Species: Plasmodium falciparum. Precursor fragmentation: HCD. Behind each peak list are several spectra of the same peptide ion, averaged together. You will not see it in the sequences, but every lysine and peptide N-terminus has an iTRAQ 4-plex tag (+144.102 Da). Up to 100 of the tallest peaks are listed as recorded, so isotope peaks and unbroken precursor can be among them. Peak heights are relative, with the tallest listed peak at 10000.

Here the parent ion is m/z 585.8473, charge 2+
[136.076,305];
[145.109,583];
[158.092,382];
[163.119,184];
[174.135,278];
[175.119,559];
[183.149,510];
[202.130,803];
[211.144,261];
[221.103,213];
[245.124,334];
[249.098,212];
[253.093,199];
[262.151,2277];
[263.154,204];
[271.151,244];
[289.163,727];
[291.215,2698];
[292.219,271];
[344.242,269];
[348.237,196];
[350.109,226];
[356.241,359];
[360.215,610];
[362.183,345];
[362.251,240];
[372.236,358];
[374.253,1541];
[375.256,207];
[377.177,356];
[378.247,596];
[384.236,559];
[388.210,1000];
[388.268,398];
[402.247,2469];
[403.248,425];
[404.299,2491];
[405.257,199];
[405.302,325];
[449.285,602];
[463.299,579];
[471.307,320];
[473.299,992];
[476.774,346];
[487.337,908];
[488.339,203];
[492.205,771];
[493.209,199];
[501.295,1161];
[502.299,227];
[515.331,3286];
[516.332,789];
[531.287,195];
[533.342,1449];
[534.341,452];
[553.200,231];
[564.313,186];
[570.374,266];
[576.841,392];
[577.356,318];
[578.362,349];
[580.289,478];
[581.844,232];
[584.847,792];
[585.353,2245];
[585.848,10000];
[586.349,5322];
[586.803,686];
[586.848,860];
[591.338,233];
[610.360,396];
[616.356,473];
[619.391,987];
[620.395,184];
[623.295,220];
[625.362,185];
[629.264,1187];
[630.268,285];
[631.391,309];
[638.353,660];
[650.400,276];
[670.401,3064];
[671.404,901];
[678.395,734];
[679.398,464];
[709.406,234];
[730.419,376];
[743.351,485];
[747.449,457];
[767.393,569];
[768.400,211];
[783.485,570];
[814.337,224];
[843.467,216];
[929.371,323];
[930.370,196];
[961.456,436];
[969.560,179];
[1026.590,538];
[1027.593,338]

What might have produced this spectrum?
1. GWIHELK | 0.99

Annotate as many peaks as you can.
* 145.109 = whole tag
* 174.135 = a1
* 202.130 = b1
* 291.215 = y1
* 292.219 = y1 isotope
* 360.215 = a2
* 388.210 = b2
* 404.299 = y2
* 405.302 = y2 isotope
* 473.299 = a3
* 476.774 = y6-17^2+
* 501.295 = b3
* 502.299 = b3 isotope
* 515.331 = y3-18
* 516.332 = y3-18 isotope
* 533.342 = y3
* 534.341 = y3 isotope
* 576.841 = parent-18^2+
* 585.848 = parent^2+
* 586.349 = parent^2+ isotope
* 586.848 = parent^2+ 2nd isotope
* 610.360 = a4
* 638.353 = b4
* 670.401 = y4
* 671.404 = y4 isotope
* 767.393 = b5
* 768.400 = b5 isotope
* 783.485 = y5
* 969.560 = y6

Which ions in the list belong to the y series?
y1, y2, y3, y4, y5 and y6.